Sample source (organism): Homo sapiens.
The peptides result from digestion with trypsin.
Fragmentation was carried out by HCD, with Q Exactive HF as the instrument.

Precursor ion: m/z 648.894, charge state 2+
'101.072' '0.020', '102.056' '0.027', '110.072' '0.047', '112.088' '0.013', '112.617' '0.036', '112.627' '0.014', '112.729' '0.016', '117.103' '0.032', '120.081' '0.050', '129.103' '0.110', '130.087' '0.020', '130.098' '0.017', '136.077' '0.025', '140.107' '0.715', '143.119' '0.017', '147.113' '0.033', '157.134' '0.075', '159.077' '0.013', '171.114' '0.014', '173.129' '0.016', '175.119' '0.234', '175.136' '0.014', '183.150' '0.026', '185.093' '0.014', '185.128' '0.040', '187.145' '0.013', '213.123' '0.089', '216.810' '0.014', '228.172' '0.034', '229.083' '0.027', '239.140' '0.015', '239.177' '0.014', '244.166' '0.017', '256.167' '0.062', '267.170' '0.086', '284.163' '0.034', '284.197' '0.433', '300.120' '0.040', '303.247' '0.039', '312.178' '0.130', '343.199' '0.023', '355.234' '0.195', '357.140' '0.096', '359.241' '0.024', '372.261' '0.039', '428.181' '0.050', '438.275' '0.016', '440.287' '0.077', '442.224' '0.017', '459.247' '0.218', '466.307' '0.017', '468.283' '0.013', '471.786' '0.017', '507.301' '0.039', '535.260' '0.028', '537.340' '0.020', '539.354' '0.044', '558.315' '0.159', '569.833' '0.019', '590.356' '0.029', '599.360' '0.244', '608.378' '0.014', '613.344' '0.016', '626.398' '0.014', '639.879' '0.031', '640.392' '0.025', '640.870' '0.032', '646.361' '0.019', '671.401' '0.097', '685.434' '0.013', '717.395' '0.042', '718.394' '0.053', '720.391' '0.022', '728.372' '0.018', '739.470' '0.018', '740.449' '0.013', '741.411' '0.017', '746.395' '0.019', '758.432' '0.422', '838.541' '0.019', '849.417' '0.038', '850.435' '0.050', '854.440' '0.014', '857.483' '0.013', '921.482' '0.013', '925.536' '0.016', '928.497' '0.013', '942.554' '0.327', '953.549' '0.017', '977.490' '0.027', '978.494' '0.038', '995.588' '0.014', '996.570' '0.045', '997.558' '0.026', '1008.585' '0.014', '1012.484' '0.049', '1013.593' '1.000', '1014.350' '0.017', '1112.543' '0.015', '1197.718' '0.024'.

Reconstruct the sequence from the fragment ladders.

Neutral mass 1295.773 Da (precursor m/z 648.894, 2+).

y ladder (C-terminus first), start = water + proton (19.018):
y1 175.119: +156.101 = R
y2 312.178: +137.059 = H
y3 459.247: +147.069 = F
y4 558.315: +99.068 = V
y5 671.401: +113.086 = L/I
y6 758.432: +87.031 = S
y? 942.554: +184.122 = a gap that could be A + L/I
y? 1013.593: +71.039 = A
y? 1197.718: +184.125 = a gap that could be A + L/I
Last y ion to MH+: 99.06 = V

b series from the N-terminal end, starting value H+ (1.007):
b? 284.197: +283.190 = a gap, left open
b? 355.234: +71.037 = A
b? 539.354: +184.120 = a gap that could be A + L/I
b? 739.470: +200.116 = a gap that could be L/I + S, or T + V
b? 838.541: +99.071 = V
End of the b ladder to MH+ - H2O: 440.23 = a gap, left open

Putting the steps together: V(184.125 Da)A(184.120 Da)SLVFHR. This is not a full sequence. Any L could be I.

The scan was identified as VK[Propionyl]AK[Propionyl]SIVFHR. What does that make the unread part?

184.125: K[Propionyl], 184.121 by calculation
184.120: K[Propionyl], 184.121 by calculation
The whole peptide comes to 1295.771 Da, against 1295.773 measured.

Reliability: probable, 90%
Peak labels:
110.072: Imm-H
112.088: Imm-R-NH3
120.081: Imm-F
175.119: y1
228.172: int K[Propionyl]A-CO
256.167: int K[Propionyl]A
267.170: b2-NH3
284.197: b2
312.178: y2
343.199: int AK[Propionyl]S
355.234: b3
440.287: int K[Propionyl]AK[Propionyl]
442.224: y3-NH3
459.247: y3
471.786: y7++
507.301: y8++
539.354: b4
558.315: y4
590.356: y9-H2O++
599.360: y9++
608.378: b5-H2O
671.401: y5
739.470: b6
741.411: y6-NH3
758.432: y6
838.541: b7
925.536: y7-NH3
942.554: y7
995.588: y8-H2O
996.570: y8-NH3
1013.593: y8
1197.718: y9